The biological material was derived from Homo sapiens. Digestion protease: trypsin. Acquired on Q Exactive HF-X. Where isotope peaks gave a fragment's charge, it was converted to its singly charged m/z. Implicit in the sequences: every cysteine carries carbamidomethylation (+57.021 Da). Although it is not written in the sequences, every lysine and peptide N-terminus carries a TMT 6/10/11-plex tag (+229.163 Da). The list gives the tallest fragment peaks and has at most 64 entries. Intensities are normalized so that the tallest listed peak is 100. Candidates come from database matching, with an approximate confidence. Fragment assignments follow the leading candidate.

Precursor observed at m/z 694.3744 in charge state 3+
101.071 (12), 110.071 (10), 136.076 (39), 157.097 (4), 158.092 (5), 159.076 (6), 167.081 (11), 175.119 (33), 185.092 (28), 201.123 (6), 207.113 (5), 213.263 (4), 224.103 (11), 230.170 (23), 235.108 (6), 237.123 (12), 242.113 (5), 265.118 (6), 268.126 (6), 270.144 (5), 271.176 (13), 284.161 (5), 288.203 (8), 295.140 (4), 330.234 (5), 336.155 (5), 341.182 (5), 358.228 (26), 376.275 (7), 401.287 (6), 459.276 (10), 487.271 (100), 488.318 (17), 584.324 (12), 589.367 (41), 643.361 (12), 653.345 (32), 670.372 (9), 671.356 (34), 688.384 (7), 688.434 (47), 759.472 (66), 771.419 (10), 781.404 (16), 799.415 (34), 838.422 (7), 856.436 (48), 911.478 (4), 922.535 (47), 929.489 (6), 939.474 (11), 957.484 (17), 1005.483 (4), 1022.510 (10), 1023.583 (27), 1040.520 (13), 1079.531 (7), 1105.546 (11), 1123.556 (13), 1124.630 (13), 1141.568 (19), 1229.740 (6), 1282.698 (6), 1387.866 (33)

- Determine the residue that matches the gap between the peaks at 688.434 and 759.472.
  Subtraction gives 71.038, which matches the residue mass of alanine (A) (71.037).

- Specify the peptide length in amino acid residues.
  17 residues.

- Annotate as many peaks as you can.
  imm. Q (101.071), imm. Y (136.076), internal PS-CO (157.097), y1-NH3 (158.092), internal GT (159.076), internal PS-H2O (167.081), y1 (175.119), internal PS (185.092), internal VT (201.123), internal YA-CO (207.113), cleaved tag (230.170), internal YA (235.108), internal TY-CO (237.123), internal TY (265.118), y2-NH3 (271.176), y2 (288.203), a1 (330.234), internal TYA (336.155), b1 (358.228), y3 (401.287), a2 (459.276), b2 (487.271), y4 (488.318), b3 (584.324), y5 (589.367), a4 (643.361), b4-H2O (653.345), b4 (671.356), y6 (688.434), y7 (759.472), a5 (771.419), b5-H2O (781.404), b5 (799.415), b6-H2O (838.422), b6 (856.436), y8 (922.535), a7 (929.489), b7-H2O (939.474), b7 (957.484), y9 (1023.583), b8-H2O (1040.520), y10 (1124.630), b9-H2O (1141.568), y12 (1282.698)

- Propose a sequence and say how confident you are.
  {"QEPSQGTTTYAVTSILR": 0.99}

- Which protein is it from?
  Immunoglobulin alpha-2 heavy chain (P0DOX2), residues 385 to 401 (not unique: other genes encoding it, 1).

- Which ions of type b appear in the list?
  b1, b2, b3, b4, b5, b6 and b7.

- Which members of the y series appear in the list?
  y1, y2, y3, y4, y5, y6, y7, y8, y9, y10 and y12.